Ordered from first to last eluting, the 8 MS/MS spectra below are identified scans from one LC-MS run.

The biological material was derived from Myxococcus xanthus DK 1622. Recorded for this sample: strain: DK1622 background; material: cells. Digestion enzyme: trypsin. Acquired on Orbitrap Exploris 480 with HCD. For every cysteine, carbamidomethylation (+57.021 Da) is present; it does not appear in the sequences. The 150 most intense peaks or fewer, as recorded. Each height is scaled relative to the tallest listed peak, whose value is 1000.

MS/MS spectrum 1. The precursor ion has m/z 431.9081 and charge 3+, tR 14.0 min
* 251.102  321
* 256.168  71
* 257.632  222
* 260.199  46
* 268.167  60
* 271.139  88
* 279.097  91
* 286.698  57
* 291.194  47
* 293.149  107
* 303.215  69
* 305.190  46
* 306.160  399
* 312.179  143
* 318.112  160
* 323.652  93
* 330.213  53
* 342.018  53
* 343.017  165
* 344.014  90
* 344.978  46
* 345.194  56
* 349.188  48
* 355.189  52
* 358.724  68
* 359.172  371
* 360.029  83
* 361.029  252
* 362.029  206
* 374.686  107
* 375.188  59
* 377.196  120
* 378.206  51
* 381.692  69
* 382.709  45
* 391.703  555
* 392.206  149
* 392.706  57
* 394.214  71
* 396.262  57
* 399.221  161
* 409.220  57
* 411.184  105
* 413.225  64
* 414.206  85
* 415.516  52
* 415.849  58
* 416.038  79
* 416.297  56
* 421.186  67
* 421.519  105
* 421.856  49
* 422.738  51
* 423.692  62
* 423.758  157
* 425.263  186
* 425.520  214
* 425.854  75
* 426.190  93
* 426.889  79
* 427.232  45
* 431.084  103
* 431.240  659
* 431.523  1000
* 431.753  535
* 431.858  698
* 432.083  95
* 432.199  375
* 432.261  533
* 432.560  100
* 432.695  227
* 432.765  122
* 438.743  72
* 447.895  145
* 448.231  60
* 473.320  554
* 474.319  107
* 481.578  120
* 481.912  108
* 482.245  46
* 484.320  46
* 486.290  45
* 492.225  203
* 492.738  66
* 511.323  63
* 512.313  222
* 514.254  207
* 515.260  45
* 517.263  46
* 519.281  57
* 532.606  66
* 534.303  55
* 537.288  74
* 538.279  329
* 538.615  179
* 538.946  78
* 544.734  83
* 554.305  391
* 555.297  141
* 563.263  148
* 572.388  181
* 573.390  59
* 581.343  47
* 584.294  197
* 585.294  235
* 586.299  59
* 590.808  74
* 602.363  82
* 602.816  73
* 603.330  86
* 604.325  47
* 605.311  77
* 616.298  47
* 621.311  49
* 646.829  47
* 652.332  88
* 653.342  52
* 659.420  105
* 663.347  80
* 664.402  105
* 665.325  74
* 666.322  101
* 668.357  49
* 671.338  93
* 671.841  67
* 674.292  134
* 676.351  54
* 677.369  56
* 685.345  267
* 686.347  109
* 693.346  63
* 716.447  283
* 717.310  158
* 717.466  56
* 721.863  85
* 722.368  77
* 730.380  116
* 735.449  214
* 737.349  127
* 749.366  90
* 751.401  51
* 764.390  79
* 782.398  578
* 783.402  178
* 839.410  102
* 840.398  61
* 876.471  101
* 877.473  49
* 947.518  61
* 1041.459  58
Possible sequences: {"LKGGGVPMEIHR": "99%"}
Modified residues: none
From protein: Dienelactone hydrolase family protein (MXAN_6883, Q1CX75)
Peaks accounted for: [(312.179, "y_2"), (425.263, "y_3"), (554.305, "y_4"), (685.345, "y_5"), (782.398, "y_6"), (391.703, "y_6 2+"), (394.214, "y_11 3+"), (305.190, "b_7 2+"), (764.390, "y_6-H2O"), (392.206, "y_6 2+ M+1"), (392.706, "y_6 2+ M+2"), (686.347, "y_5 M+1"), (783.402, "y_6 M+1")]

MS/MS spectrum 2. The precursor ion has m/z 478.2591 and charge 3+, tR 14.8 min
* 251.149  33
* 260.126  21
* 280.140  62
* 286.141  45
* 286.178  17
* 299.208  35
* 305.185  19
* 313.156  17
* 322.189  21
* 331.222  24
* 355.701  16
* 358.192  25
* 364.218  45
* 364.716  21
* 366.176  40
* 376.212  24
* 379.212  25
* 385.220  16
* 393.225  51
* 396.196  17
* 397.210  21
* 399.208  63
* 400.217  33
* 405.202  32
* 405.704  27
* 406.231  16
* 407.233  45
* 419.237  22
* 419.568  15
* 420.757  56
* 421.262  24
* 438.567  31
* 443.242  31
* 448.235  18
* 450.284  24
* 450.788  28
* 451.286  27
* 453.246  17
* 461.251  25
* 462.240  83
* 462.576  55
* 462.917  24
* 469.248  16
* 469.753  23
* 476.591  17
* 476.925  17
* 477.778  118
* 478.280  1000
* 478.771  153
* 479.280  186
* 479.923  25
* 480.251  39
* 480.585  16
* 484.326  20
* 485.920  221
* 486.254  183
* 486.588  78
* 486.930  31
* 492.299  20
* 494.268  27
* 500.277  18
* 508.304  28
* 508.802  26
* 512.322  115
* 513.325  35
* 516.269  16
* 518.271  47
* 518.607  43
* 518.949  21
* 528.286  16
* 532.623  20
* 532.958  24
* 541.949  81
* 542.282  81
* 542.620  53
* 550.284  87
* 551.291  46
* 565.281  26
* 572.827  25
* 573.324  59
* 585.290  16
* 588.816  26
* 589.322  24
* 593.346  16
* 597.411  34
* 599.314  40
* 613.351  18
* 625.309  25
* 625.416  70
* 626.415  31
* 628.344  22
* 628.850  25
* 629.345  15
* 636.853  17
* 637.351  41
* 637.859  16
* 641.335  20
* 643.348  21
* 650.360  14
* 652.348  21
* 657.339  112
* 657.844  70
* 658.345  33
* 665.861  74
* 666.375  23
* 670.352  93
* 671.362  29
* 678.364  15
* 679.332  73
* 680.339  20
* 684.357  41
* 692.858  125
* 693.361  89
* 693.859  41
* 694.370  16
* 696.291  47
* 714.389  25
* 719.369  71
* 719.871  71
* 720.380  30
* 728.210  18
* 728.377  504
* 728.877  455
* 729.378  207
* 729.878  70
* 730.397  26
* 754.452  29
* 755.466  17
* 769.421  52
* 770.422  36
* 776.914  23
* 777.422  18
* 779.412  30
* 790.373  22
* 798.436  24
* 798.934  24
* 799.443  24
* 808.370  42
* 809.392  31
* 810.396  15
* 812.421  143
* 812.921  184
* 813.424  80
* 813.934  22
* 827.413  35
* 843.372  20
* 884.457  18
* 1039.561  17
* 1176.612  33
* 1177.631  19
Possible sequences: {"LRELIEEGSTSAK": "90%"}
Modified residues: none
From protein: CBS/transporter associated domain protein (MXAN_4795, Q1D316)
Peaks accounted for: [(305.185, "y_3"), (406.231, "y_4"), (550.284, "y_6"), (679.332, "y_7"), (808.370, "y_8"), (512.322, "b_4"), (625.416, "b_5"), (754.452, "b_6"), (790.373, "y_8-H2O"), (599.314, "b_11-H2O 2+"), (484.326, "a_4"), (597.411, "a_5"), (513.325, "b_4 M+1"), (551.291, "y_6 M+1"), (626.415, "b_5 M+1"), (680.339, "y_7 M+1")]

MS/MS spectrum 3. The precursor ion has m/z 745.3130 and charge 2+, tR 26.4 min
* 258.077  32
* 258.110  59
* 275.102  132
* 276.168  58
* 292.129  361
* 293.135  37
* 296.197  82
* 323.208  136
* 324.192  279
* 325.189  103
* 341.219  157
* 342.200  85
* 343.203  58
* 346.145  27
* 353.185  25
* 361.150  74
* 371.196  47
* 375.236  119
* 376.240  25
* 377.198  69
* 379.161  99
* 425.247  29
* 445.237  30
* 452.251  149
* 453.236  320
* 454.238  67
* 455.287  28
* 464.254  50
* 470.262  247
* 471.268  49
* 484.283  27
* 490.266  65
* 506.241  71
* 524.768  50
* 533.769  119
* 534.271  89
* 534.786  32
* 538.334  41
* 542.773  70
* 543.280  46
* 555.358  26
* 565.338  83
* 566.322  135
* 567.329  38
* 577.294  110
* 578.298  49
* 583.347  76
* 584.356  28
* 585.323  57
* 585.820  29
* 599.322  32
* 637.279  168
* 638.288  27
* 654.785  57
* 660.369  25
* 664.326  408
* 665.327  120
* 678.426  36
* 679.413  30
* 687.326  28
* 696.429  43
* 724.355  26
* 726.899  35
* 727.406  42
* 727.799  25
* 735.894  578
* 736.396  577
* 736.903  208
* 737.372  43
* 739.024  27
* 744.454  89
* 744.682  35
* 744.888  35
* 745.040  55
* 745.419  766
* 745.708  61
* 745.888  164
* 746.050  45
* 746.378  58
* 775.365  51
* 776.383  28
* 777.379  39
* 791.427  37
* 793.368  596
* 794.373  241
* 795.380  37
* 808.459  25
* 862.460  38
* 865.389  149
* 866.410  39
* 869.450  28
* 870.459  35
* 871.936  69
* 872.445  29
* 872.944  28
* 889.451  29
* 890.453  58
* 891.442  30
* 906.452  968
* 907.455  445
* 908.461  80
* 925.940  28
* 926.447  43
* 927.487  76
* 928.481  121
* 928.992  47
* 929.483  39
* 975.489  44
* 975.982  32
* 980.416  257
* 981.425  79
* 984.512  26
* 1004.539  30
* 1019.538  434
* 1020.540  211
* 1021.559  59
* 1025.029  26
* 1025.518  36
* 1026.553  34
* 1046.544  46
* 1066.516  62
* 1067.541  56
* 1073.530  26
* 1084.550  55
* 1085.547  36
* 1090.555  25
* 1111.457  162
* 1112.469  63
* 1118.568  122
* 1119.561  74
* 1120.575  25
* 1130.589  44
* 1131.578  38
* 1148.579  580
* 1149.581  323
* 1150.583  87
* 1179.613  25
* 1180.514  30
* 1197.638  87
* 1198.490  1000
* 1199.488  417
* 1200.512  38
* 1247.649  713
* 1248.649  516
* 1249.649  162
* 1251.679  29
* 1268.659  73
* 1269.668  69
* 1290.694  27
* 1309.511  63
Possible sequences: {"YQSMDEVMEAMR": "99%"}
Modified residues: none
From protein: non-specific serine/threonine protein kinase (MXAN_6043, Q1CZJ5)
Peaks accounted for: [(377.198, "y_3"), (506.241, "y_4"), (637.279, "y_5"), (865.389, "y_7"), (980.416, "y_8"), (1111.457, "y_9"), (1198.490, "y_10"), (292.129, "b_2"), (379.161, "b_3"), (1309.511, "y_11-NH3"), (275.102, "b_2-NH3"), (361.150, "b_3-H2O"), (293.135, "b_2 M+1"), (638.288, "y_5 M+1"), (981.425, "y_8 M+1"), (1112.469, "y_9 M+1"), (1199.488, "y_10 M+1")]
Apparently also in the isolation window: QIVEILESSDVTR [z=2] - y_2 276.168, b_3 341.219, y_3 375.236, b_4 470.262, y_5 577.294, b_5 583.347, y_6 664.326, b_6 696.429, y_7 793.368, y_8 906.452, y_9 1019.538, y_10 1148.579, y_11 1247.649

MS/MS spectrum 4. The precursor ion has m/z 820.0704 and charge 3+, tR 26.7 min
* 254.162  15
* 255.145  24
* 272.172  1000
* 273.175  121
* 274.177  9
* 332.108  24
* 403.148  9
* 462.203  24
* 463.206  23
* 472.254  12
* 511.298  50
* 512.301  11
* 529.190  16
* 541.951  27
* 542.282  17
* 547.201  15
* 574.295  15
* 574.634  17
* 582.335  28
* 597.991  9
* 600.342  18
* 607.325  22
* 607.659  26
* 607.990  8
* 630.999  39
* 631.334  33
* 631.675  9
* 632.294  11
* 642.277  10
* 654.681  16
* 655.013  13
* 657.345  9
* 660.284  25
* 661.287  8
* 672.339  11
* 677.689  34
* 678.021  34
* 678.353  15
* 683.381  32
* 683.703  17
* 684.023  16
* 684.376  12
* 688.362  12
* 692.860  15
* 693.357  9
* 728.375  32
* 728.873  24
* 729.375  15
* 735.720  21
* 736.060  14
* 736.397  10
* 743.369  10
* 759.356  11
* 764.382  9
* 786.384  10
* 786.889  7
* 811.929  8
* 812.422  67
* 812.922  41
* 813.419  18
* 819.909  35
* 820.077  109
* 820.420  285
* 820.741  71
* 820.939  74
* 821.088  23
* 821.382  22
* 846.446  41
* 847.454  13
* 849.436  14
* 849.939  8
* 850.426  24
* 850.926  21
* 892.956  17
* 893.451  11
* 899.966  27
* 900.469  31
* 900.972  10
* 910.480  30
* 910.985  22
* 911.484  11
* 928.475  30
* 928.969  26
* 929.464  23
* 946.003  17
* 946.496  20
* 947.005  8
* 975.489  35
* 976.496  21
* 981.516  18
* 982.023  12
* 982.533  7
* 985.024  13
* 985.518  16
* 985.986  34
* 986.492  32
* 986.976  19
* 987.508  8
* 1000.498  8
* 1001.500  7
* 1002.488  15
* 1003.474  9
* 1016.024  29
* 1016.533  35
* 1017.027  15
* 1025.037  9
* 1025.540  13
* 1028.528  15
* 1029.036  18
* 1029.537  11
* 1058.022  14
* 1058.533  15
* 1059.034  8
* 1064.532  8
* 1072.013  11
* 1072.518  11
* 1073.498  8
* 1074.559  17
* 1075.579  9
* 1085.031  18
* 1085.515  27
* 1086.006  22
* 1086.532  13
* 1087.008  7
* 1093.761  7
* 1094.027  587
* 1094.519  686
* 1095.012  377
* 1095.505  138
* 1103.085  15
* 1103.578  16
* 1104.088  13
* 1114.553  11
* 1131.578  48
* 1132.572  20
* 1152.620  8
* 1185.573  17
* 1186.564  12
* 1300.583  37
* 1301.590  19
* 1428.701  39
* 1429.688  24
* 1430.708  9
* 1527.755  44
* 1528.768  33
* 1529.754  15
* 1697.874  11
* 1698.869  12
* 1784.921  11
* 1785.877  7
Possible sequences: {"TDDASGIVKDANAWAAETVRDPR": "90%"}
Modified residues: none
From protein: Restriction/modification enzyme (MXAN_1808, Q1DBB9)
Peaks accounted for: [(272.172, "y_2"), (472.254, "y_8 2+"), (786.384, "y_14 2+"), (850.426, "y_15 2+"), (899.966, "y_16 2+"), (985.024, "y_18 2+"), (1028.528, "y_19 2+"), (332.108, "b_3"), (403.148, "b_4"), (547.201, "b_6"), (660.284, "b_7"), (759.356, "b_8"), (1002.488, "b_10"), (1073.498, "b_11"), (1094.027, "b_21 2+"), (254.162, "y_2-H2O"), (255.145, "y_2-NH3"), (529.190, "b_6-H2O"), (642.277, "b_7-H2O"), (1085.031, "b_21-H2O 2+"), (1085.515, "b_21-NH3 2+"), (632.294, "a_7"), (820.077, "precursor 3+"), (273.175, "y_2 M+1"), (274.177, "y_2 M+2"), (661.287, "b_7 M+1"), (786.889, "y_14 2+ M+1"), (850.926, "y_15 2+ M+1"), (900.469, "y_16 2+ M+1"), (900.972, "y_16 2+ M+2"), (985.518, "y_18 2+ M+1"), (1029.036, "y_19 2+ M+1"), (1029.537, "y_19 2+ M+2"), (1094.519, "b_21 2+ M+1"), (1095.012, "b_21 2+ M+2"), (1095.505, "b_21 2+ M+3")]

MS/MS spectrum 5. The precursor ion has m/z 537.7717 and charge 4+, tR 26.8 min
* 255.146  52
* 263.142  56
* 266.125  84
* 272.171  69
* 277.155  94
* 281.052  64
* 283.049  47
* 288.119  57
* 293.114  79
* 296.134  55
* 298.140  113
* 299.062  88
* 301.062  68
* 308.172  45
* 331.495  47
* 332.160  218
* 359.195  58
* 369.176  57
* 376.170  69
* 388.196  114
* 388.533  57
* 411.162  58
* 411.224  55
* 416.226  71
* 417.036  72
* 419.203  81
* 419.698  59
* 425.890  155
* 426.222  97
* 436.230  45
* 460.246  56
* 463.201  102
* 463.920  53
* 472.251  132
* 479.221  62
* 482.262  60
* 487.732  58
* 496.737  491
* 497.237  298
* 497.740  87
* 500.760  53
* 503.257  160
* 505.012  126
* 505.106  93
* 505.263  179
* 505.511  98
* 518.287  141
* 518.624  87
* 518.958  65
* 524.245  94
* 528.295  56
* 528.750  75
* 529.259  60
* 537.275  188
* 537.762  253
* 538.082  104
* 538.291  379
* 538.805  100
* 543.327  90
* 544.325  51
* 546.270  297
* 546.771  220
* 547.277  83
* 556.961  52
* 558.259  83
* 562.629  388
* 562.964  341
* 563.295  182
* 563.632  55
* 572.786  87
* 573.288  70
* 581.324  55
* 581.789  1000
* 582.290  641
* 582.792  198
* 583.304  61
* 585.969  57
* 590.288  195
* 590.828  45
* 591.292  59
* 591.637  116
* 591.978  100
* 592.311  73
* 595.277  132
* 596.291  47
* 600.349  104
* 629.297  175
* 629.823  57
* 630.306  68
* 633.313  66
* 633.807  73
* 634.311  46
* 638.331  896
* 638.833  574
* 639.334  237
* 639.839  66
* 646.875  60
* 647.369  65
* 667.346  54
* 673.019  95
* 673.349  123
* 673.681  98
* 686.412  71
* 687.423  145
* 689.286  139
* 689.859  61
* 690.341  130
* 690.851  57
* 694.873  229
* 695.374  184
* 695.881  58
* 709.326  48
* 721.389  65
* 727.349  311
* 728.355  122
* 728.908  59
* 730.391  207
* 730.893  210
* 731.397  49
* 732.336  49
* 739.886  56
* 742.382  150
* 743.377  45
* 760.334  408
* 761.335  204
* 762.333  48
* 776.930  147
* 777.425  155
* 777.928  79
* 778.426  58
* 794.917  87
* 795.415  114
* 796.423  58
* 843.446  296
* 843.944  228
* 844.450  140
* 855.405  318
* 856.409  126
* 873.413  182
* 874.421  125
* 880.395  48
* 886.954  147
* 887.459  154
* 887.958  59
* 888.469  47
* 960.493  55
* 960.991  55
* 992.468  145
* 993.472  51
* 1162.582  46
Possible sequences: {"MPFSPEALLAVHQHSSGSPR": "99%"}
Modified residues: none
From protein: General secretion pathway protein A (MXAN_5765, Q1D0C1)
Peaks accounted for: [(272.171, "y_2"), (416.226, "y_4"), (503.257, "y_5"), (590.288, "y_6"), (727.349, "y_7"), (855.405, "y_8"), (992.468, "y_9"), (496.737, "y_9 2+"), (331.495, "y_9 3+"), (546.270, "y_10 2+"), (1162.582, "y_11"), (581.789, "y_11 2+"), (388.196, "y_11 3+"), (638.331, "y_12 2+"), (425.890, "y_12 3+"), (694.873, "y_13 2+"), (730.391, "y_14 2+"), (794.917, "y_15 2+"), (843.446, "y_16 2+"), (562.629, "y_16 3+"), (886.954, "y_17 2+"), (591.637, "y_17 3+"), (960.493, "y_18 2+"), (673.019, "y_19 3+"), (505.012, "y_19 4+"), (376.170, "b_3"), (463.201, "b_4"), (760.334, "b_7"), (873.413, "b_8"), (255.146, "y_2-NH3"), (419.203, "y_8-H2O 2+"), (419.698, "y_8-NH3 2+"), (487.732, "y_9-H2O 2+"), (572.786, "y_11-H2O 2+"), (629.823, "y_12-NH3 2+"), (721.389, "y_14-H2O 2+"), (732.336, "a_7"), (266.125, "int. HQ"), (298.140, "int. PEA"), (308.172, "int. AVH"), (332.160, "int. PFS"), (411.224, "int. PEAL"), (436.230, "int. AVHQ"), (558.259, "int. PFSPE"), (629.297, "int. PFSPEA"), (388.533, "y_11 3+ M+1"), (426.222, "y_12 3+ M+1"), (497.237, "y_9 2+ M+1"), (497.740, "y_9 2+ M+2"), (505.263, "y_19 4+ M+1"), (505.511, "y_19 4+ M+2"), (546.771, "y_10 2+ M+1"), (547.277, "y_10 2+ M+2"), (562.964, "y_16 3+ M+1"), (563.295, "y_16 3+ M+2"), (563.632, "y_16 3+ M+3"), (573.288, "y_11-H2O 2+ M+1"), (582.290, "y_11 2+ M+1"), (582.792, "y_11 2+ M+2"), (591.292, "y_6 M+1"), (630.306, "int. PFSPEA M+1"), (638.833, "y_12 2+ M+1"), (639.334, "y_12 2+ M+2"), (639.839, "y_12 2+ M+3"), (673.349, "y_19 3+ M+1"), (673.681, "y_19 3+ M+2"), (695.374, "y_13 2+ M+1"), (695.881, "y_13 2+ M+2"), (728.355, "y_7 M+1"), (730.893, "y_14 2+ M+1"), (731.397, "y_14 2+ M+2"), (761.335, "b_7 M+1"), (762.333, "b_7 M+2"), (795.415, "y_15 2+ M+1"), (843.944, "y_16 2+ M+1"), (844.450, "y_16 2+ M+2"), (856.409, "y_8 M+1"), (874.421, "b_8 M+1"), (887.459, "y_17 2+ M+1"), (887.958, "y_17 2+ M+2"), (960.991, "y_18 2+ M+1"), (993.472, "y_9 M+1")]
Apparently also in the isolation window: SHADLAPYIDHTLLKPEAR [z=4] - b_3 296.134, b_4 411.162, y_4 472.251, b_5 524.245, y_5 600.349

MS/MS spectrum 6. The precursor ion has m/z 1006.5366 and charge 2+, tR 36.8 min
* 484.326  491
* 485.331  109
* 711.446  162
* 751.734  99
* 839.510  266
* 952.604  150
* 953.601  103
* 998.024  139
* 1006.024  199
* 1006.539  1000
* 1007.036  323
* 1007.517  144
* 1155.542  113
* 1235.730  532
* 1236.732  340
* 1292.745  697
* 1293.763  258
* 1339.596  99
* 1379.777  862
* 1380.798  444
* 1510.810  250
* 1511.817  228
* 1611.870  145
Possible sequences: {"LGETTMSGPWLQNLPIVR": "99%"}
Modified residues: none
From protein: SNF2/helicase domain protein (MXAN_2859, Q1D8F3)
Peaks accounted for: [(484.326, "y_4"), (711.446, "y_6"), (839.510, "y_7"), (952.604, "y_8"), (1235.730, "y_10"), (1292.745, "y_11"), (1379.777, "y_12"), (1510.810, "y_13"), (1611.870, "y_14"), (1155.542, "b_11-H2O"), (998.024, "precursor-NH3 2+"), (1006.539, "precursor 2+"), (485.331, "y_4 M+1"), (953.601, "y_8 M+1"), (1007.036, "precursor 2+ M+1"), (1236.732, "y_10 M+1"), (1511.817, "y_13 M+1")]

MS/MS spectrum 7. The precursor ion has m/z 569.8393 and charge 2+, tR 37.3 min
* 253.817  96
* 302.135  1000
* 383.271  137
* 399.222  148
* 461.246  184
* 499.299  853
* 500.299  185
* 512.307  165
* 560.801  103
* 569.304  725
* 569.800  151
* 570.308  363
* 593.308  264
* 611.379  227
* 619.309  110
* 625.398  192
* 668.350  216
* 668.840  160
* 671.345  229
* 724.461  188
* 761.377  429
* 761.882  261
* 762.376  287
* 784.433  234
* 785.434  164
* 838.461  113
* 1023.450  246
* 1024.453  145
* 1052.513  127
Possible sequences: {"ILVGLEVIPGE": "90%"}
Modified residues: none
From protein: Dihydrodipicolinate synthase family protein (MXAN_6731, Q1CXM5)
Peaks accounted for: [(302.135, "y_3"), (383.271, "b_4"), (625.398, "b_6"), (724.461, "b_7"), (399.222, "int. VGLE")]

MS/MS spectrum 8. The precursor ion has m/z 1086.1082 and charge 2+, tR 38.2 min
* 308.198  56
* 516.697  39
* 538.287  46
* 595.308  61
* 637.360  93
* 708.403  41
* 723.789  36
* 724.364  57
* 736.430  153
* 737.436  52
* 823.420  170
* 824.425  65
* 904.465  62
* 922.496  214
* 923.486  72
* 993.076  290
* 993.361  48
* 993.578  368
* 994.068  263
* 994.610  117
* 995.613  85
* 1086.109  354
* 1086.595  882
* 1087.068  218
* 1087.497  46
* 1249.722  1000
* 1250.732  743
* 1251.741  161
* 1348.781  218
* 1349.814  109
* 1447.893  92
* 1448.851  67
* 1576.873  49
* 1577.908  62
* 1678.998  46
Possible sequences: {"DAPPLTEVVPGTPAPLSALVAR": "90%"}
Modified residues: none
From protein: Serine/threonine protein kinase (MXAN_2156, Q1DAE4)
Peaks accounted for: [(994.610, "y_10"), (1249.722, "y_13"), (1348.781, "y_14"), (993.076, "y_20 2+"), (595.308, "b_6"), (724.364, "b_7"), (823.420, "b_8"), (922.496, "b_9"), (904.465, "b_9-H2O"), (1086.109, "precursor 2+"), (308.198, "int. PPL"), (538.287, "int. PPLTE"), (637.360, "int. PPLTEV"), (824.425, "b_8 M+1"), (993.578, "y_20 2+ M+1"), (995.613, "y_10 M+1"), (1250.732, "y_13 M+1"), (1251.741, "y_13 M+2")]